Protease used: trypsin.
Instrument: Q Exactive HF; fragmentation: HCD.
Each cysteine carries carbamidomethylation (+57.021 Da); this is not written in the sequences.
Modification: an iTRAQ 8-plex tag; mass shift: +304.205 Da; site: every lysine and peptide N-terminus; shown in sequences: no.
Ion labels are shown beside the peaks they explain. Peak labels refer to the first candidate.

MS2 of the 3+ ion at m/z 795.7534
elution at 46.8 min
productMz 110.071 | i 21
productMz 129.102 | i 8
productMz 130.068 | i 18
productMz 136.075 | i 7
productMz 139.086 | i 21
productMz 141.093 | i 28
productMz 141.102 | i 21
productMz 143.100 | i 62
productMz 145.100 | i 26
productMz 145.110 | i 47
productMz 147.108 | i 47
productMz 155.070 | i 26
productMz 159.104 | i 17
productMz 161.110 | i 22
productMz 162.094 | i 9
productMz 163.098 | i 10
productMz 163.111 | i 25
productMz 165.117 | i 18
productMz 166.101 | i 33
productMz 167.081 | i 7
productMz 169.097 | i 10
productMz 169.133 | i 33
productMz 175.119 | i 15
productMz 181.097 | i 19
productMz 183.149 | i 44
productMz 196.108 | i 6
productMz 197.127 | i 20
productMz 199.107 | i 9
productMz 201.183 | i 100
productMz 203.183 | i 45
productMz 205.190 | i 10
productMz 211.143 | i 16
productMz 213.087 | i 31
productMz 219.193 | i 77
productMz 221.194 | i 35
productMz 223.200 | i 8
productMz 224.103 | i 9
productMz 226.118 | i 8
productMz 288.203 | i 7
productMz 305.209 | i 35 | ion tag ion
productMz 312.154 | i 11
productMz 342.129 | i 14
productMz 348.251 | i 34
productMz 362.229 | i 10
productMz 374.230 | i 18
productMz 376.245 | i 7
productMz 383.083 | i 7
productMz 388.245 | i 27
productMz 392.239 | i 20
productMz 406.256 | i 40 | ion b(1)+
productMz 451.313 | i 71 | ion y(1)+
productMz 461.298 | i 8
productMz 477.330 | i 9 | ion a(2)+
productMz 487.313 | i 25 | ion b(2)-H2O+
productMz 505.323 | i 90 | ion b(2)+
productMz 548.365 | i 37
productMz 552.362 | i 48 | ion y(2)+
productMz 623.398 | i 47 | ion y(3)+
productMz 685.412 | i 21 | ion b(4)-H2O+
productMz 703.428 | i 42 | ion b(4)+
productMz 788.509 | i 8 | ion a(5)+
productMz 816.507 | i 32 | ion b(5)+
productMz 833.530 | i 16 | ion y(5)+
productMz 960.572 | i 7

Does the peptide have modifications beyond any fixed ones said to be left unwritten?
Yes; phosphorylation on S12.

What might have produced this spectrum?
TVPTIPDEGNGS[Phospho]PLATK
P(correct): 98%
Runners-up: none

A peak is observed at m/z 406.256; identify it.
The ion observed at m/z 406.256 is b(1)+. It represents the first residue (T), charge 1+.